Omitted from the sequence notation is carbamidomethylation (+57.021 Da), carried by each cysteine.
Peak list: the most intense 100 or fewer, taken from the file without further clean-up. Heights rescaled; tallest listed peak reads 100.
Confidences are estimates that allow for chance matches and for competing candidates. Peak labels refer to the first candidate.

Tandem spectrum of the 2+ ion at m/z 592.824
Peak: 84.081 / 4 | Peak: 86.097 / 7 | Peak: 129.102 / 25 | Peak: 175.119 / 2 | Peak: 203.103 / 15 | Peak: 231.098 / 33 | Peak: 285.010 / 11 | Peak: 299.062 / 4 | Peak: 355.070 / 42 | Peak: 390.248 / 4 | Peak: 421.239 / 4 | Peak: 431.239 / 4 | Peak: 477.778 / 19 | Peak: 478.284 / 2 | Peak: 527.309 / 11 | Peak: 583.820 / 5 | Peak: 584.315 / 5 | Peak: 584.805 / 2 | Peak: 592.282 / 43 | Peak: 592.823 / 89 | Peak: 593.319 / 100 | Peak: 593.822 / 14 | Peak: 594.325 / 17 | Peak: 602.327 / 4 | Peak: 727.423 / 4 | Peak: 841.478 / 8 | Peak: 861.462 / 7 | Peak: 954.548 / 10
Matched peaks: 84.081 [immonium K-NH3], 86.097 [immonium L/I], 129.102 [y(1)-H2O+], 203.103 [a(2)+], 231.098 [b(2)+], 390.248 [y(3)+], 421.239 [y(7)++], 477.778 [y(8)++], 478.284 [y(8)++ isotope], 527.309 [y(4)+], 583.820 [precursor-H2O++], 584.315 [precursor-NH3++], 592.823 [precursor++], 727.423 [y(6)+], 841.478 [y(7)+], 954.548 [y(8)+]
ID: TELNSLHSRK (prob. 99%)
Mods: none
Monoisotopic mass: 1183.6309 Da
Cleavages seen: 5 of 9
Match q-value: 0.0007
Protein's organism: Pseudomonas putida

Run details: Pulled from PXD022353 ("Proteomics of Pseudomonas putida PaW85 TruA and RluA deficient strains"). The origin of the sample is Pseudomonas putida KT2440. The sample: strain: PaW85 (KT2440 isogenic); material: whole cells; genotype: wild type; medium: M9 glucose + casamino acids; time: mid-log phase. The proteins were cleaved with trypsin. Note that the instrument was LTQ Orbitrap XL.